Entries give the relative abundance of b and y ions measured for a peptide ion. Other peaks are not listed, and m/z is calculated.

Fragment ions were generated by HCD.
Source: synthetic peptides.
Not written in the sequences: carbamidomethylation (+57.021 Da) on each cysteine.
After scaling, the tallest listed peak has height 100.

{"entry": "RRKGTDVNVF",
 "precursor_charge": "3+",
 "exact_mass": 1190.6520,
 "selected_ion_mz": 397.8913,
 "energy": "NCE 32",
 "mzs": [157.108, 166.086, 221.156, 265.155, 300.190, 357.704, 407.238, 464.260, 513.794, 714.401, 927.512],
 "intensities": [1, 26, 1, 3, 1, 49, 11, 100, 7, 1, 3],
 "label": ["b2^2", "y1", "b3^2", "y2", "b5^2", "b6^2", "b7^2", "b8^2", "b9^2", "b6", "b8"]}

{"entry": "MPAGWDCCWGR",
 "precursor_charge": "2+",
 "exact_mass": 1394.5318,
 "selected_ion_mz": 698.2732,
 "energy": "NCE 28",
 "mzs": [175.119, 229.101, 232.140, 300.138, 357.159, 418.220, 520.197, 543.238, 548.708, 578.250, 584.227, 632.753, 658.265, 738.281, 853.308, 978.327, 1039.387, 1096.409, 1167.446, 1264.499],
 "intensities": [3, 8, 7, 20, 5, 3, 3, 4, 2, 3, 4, 100, 4, 17, 26, 1, 13, 34, 31, 14],
 "label": ["y1", "b2", "y2", "b3", "b4", "y3", "y7^2", "b5", "y8^2", "y4", "y9^2", "y10^2", "b6", "y5", "y6", "b8", "y7", "y8", "y9", "y10"]}

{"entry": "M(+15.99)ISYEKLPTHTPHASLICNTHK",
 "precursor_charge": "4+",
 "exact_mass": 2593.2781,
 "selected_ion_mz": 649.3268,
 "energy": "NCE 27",
 "mzs": [147.113, 261.127, 348.159, 460.235, 517.926, 522.269, 570.615, 571.955, 608.310, 609.649, 639.325, 659.293, 695.362, 749.716, 758.378, 776.385, 778.727, 808.902, 816.422, 857.428, 885.461, 972.493],
 "intensities": [11, 61, 22, 8, 5, 9, 8, 10, 5, 5, 14, 18, 4, 13, 8, 10, 100, 10, 11, 36, 7, 8],
 "label": ["y1", "b2", "b3", "y12^3", "b13^3", "y9^2", "b15^3", "y15^3", "b16^3", "y16^3", "y11^2", "y5", "y18^3", "y19^3", "y13^2", "b13^2", "y20^3", "y14^2", "y21^3", "y15^2", "y7", "y8"]}

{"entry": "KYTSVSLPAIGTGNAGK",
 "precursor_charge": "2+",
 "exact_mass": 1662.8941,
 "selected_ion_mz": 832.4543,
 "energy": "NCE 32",
 "mzs": [147.113, 204.134, 275.171, 292.166, 389.214, 393.213, 443.243, 446.236, 474.263, 480.245, 547.283, 579.314, 604.305, 638.351, 666.346, 717.389, 768.407, 779.430, 788.426, 885.479, 947.520, 998.563, 1060.604, 1085.595, 1184.663, 1271.695, 1275.694, 1372.743, 1535.806],
 "intensities": [11, 11, 7, 11, 5, 7, 2, 12, 2, 5, 11, 9, 40, 3, 5, 19, 3, 15, 8, 100, 5, 13, 5, 30, 7, 9, 3, 14, 7],
 "label": ["y1", "y2", "y3", "b2", "y4", "b3", "y10^2", "y5", "b9^2", "b4", "y6", "b5", "y7", "b13^2", "b6", "y8", "y16^2", "b7", "y9", "y10", "b9", "y11", "b10", "y12", "y13", "y14", "b13", "y15", "y16"]}

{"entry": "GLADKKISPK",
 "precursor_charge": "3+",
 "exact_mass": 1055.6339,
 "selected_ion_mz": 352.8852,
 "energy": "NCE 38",
 "mzs": [147.113, 171.113, 242.150, 244.166, 286.692, 331.198, 350.739, 407.245, 408.253, 443.771, 444.282, 572.377, 613.367, 700.472, 815.499],
 "intensities": [36, 30, 2, 100, 1, 71, 16, 2, 9, 9, 27, 36, 1, 8, 3],
 "label": ["y1", "b2", "b3", "y2", "y5^2", "y3", "y6^2", "b8^2", "y7^2", "y8^2", "y4", "y5", "b6", "y6", "y7"]}

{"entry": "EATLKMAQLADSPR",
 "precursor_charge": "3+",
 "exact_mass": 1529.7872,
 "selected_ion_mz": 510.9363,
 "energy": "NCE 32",
 "mzs": [175.119, 201.087, 272.172, 302.135, 329.680, 359.204, 415.219, 474.231, 545.268, 558.795, 615.337, 658.352, 665.861, 674.354, 701.380, 745.391, 786.410, 857.448, 873.450, 988.488],
 "intensities": [9, 7, 9, 1, 1, 61, 1, 73, 100, 13, 4, 52, 7, 4, 1, 6, 8, 14, 8, 11],
 "label": ["y1", "b2", "y2", "b3", "y6^2", "y3", "b4", "y4", "y5", "y10^2", "y11^2", "y6", "y12^2", "b6", "y13^2", "b7", "y7", "y8", "b8", "y9"]}

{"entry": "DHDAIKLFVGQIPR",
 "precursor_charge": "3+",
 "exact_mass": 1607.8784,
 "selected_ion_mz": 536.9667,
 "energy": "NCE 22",
 "mzs": [175.119, 253.093, 257.161, 272.172, 285.672, 335.206, 340.672, 368.120, 385.256, 397.214, 408.740, 439.157, 465.282, 470.748, 513.314, 520.282, 529.329, 548.793, 552.241, 570.336, 585.872, 612.822, 621.390, 669.404, 678.904, 680.336, 793.420, 816.473, 929.557, 940.489],
 "intensities": [2, 95, 3, 20, 4, 11, 3, 17, 11, 19, 13, 15, 17, 57, 15, 54, 12, 8, 36, 100, 9, 5, 20, 43, 85, 12, 5, 21, 6, 4],
 "label": ["y1", "b2", "y4^2", "y2", "y5^2", "y6^2", "b6^2", "b3", "y3", "b7^2", "y7^2", "b4", "y8^2", "b8^2", "y4", "b9^2", "y9^2", "b10^2", "b5", "y5", "y10^2", "b11^2", "y11^2", "y6", "y12^2", "b6", "b7", "y7", "y8", "b8"]}

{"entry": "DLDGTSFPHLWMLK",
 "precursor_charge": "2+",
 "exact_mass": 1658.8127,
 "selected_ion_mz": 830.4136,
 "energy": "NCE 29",
 "mzs": [147.113, 229.118, 260.197, 344.145, 391.237, 401.167, 462.760, 502.214, 577.317, 579.810, 589.246, 630.334, 658.845, 690.401, 716.358, 736.315, 772.900, 827.460, 924.512, 970.427, 1071.581, 1083.510, 1158.613, 1259.661, 1269.590, 1316.682, 1400.630, 1431.709, 1513.714],
 "intensities": [24, 33, 19, 15, 20, 9, 12, 7, 30, 2, 4, 5, 18, 12, 13, 2, 2, 13, 100, 7, 23, 8, 34, 8, 7, 14, 7, 16, 4],
 "label": ["y1", "b2", "y2", "b3", "y3", "b4", "y7^2", "b5", "y4", "y9^2", "b6", "y10^2", "y11^2", "y5", "y12^2", "b7", "y13^2", "y6", "y7", "b9", "y8", "b10", "y9", "y10", "b11", "y11", "b12", "y12", "b13"]}

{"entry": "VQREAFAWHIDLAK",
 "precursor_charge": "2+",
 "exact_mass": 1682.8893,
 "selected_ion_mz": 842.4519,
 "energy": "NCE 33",
 "mzs": [147.113, 218.150, 228.134, 331.234, 384.235, 446.261, 513.278, 559.345, 563.283, 584.315, 619.825, 677.339, 696.404, 731.383, 733.881, 769.399, 802.421, 882.483, 953.520, 988.500, 1125.559, 1238.643, 1353.670],
 "intensities": [14, 13, 4, 14, 4, 23, 3, 10, 34, 3, 8, 100, 6, 5, 14, 8, 18, 3, 3, 46, 16, 5, 6],
 "label": ["y1", "y2", "b2", "y3", "b3", "y4", "b4", "y5", "b9^2", "b5", "b10^2", "b11^2", "y6", "b6", "b12^2", "b13^2", "b7", "y7", "y8", "b8", "b9", "b10", "b11"]}

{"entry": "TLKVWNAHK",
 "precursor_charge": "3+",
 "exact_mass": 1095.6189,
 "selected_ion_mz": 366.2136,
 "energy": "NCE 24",
 "mzs": [147.113, 178.108, 215.139, 235.130, 284.172, 314.694, 328.169, 343.234, 355.209, 371.716, 377.703, 441.751, 469.252, 475.764, 498.293, 628.382, 655.331, 754.399, 813.462, 882.494],
 "intensities": [12, 2, 13, 1, 13, 3, 3, 2, 18, 2, 9, 100, 24, 2, 54, 2, 34, 46, 1, 1],
 "label": ["y1", "y3^2", "b2", "y4^2", "y2", "b5^2", "y5^2", "b3", "y3", "b6^2", "y6^2", "y7^2", "y4", "b8^2", "y8^2", "b5", "y5", "y6", "b7", "y7"]}